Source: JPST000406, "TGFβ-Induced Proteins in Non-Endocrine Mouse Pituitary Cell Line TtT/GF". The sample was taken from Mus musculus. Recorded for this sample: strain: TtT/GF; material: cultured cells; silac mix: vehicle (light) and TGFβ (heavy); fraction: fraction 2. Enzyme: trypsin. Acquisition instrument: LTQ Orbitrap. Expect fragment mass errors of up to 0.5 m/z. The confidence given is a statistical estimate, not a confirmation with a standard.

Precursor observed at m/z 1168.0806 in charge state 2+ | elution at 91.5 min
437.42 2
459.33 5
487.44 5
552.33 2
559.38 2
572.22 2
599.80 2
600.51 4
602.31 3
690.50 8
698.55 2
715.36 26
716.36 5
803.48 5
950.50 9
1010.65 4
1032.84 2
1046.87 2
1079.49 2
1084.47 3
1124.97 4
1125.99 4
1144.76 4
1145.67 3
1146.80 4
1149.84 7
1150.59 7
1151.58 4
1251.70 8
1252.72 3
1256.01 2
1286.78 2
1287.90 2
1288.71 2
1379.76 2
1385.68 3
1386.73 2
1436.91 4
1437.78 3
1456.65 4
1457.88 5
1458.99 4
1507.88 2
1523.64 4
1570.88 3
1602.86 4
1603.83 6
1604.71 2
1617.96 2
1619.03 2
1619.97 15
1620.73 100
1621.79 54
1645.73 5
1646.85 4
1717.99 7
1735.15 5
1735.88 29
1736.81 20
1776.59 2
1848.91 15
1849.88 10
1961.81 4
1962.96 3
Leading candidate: YPLIIDPSGQATEFIMNEYK(+6)
Probability: 98%
Competing matches: none
Modifications: a heavy SILAC label on K20
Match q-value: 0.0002
Protein: Cytoplasmic dynein 1 heavy chain 1 (Dync1h1, Q9JHU4)
Residues: 3584-3603
Species: Mus musculus
Order not shown by the fragments: Y1-I4, A11-T12, N17-K20
Explained peaks:
m/z 559.38: y4
m/z 803.48: y6
m/z 950.50: y7
m/z 1079.49: y8
m/z 1251.70: y10
m/z 1379.76: y11
m/z 1436.91: y12
m/z 1523.64: y13
m/z 1620.73: y14
m/z 1735.88: y15
m/z 1848.91: y16
m/z 487.44: b4
m/z 600.51: b5
m/z 715.36: b6
m/z 1084.47: b10
m/z 1385.68: b13
m/z 1645.73: b15
m/z 1602.86: y14-H2O
m/z 1603.83: y14-NH3
m/z 459.33: a4
m/z 1617.96: a15
m/z 716.36: b6 isotope
m/z 1252.72: y10 isotope
m/z 1386.73: b13 isotope
m/z 1437.78: y12 isotope
m/z 1604.71: y14-NH3 isotope
m/z 1621.79: y14 isotope
m/z 1646.85: b15 isotope
m/z 1736.81: y15 isotope
m/z 1849.88: y16 isotope